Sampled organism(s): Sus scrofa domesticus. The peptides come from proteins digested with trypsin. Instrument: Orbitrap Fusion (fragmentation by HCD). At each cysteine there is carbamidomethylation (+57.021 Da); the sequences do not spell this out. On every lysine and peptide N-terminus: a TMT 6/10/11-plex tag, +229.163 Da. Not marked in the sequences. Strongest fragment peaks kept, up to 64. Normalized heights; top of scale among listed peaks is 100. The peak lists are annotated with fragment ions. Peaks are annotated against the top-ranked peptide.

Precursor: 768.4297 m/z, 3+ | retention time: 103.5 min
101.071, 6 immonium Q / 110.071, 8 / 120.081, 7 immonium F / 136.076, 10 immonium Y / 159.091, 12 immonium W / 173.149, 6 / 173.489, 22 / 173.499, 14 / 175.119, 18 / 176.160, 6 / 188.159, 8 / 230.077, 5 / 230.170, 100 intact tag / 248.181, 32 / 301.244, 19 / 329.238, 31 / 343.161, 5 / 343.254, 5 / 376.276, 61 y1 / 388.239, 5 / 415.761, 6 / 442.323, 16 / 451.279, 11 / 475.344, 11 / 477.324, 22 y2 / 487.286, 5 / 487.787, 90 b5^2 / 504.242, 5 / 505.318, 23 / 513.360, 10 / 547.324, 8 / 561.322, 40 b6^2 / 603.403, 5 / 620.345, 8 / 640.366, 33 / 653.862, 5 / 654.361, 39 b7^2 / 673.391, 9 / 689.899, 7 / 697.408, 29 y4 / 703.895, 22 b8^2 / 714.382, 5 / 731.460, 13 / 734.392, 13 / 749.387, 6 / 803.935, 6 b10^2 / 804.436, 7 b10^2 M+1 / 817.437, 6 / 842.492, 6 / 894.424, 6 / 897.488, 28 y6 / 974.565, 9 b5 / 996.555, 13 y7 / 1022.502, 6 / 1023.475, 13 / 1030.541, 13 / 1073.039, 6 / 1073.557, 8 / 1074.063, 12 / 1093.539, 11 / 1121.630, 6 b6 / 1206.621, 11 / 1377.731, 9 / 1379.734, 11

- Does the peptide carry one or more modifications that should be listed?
  No, none to report.

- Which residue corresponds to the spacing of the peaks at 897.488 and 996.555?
  The gap amounts to 99.067; the matching residue is valine (V) at residue mass 99.068.

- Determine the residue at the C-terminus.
  Residue: lysine (K).

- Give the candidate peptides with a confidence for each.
  QKGSDFWVEAGYTK
Match confidence: 90%
Apparently also in the isolation window: VIACLEDEK/2 at m/z 767.93, with 442.323 b2; 505.318 y2; 513.360 b3; 620.345 y3; 673.391 b4; 749.387 y4; 1022.502 y6; 1030.541 b7; 1093.539 y7; 1206.621 y8